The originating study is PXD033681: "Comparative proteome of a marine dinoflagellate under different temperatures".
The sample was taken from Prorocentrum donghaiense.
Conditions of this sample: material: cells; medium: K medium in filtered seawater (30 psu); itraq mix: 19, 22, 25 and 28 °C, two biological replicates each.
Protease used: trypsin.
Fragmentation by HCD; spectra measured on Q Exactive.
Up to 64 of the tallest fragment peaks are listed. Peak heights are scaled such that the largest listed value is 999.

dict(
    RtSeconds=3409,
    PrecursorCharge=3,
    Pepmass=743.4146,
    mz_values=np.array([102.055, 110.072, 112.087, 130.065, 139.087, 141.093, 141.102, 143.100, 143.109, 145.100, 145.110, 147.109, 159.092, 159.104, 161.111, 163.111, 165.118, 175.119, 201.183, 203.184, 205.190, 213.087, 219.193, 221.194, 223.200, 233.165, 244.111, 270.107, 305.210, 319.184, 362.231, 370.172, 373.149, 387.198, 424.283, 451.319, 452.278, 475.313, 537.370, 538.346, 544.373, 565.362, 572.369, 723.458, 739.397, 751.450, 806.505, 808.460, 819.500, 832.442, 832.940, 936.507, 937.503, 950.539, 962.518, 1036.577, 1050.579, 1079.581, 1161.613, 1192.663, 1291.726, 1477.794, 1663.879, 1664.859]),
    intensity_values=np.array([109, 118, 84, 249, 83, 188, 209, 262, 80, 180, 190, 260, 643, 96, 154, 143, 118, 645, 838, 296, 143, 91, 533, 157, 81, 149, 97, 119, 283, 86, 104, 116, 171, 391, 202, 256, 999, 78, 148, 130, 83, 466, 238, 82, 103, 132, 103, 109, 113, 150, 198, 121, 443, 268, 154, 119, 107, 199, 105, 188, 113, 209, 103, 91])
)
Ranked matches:
* (itraq8)-FIWGEVLEMK(itraq8)PDR (confident)
Monoisotopic mass: 2227.2285 Da; Stretches of unproven order: P11-D12
Assigned peaks:
102.06	imm. E
112.09	imm. R-17
159.09	imm. W
175.12	y1
213.09	internal PD
305.21	intact tag
370.17	y3-17
373.15	internal WGE
387.20	y3
424.28	a1
452.28	b1
537.37	a2
565.36	b2
723.46	a3
739.40	y10^2+
751.45	b3
808.46	b4
819.50	y4
832.44	y11^2+
832.94	y11^2+ 13C
937.50	b5
950.54	y5
1036.58	b6
1079.58	y6
1192.66	y7
1291.73	y8
1477.79	y10
1663.88	y11